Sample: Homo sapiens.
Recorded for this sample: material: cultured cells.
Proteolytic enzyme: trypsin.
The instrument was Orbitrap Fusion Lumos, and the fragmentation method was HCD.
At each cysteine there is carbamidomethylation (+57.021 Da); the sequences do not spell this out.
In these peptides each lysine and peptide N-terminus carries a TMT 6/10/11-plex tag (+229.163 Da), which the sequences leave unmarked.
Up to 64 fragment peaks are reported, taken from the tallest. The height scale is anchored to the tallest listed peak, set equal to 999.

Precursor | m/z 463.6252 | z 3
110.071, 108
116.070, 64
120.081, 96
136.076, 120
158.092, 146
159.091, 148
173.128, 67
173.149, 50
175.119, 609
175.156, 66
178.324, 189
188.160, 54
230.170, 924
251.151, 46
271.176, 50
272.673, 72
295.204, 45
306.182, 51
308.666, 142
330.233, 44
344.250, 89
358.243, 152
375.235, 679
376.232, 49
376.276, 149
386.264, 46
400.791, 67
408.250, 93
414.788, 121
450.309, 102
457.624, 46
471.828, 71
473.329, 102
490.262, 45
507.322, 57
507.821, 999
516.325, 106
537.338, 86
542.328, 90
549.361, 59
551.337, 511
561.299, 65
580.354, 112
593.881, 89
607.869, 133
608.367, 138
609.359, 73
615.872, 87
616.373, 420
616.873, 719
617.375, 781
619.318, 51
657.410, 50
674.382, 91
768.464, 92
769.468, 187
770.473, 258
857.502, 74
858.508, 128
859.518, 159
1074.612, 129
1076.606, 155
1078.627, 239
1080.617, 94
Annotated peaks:
y1	175.119
y3	375.235
y4	490.262
y5	561.299
y6	674.382
y7^2+	516.325
b2^2+	358.243
b3^2+	414.788
b4^2+	450.309
b5^2+	507.821
b6^2+	551.337
y1-17	158.092
y2-17	271.176
y7-18^2+	507.322
b6-18^2+	542.328
a1	330.233
precursor-18^3+	457.624
internal KLAD	657.410
whole tag	230.170
Ranked matches:
  QKLADSLR, 99%
Modified residues: only the fixed ones | Formula: C55[13C]8H111N15[15N]2O17 | Monoisotopic mass: 1387.8553 Da | Mass error: -1.1 ppm | Bond coverage: 7 of 7 | Protein match: Spectrin alpha chain, non-erythrocytic 1 (SPTAN1, Q13813) | Residues: 778-785 | Measured neutral mass: 1387.854 Da | Stretches of unproven order: none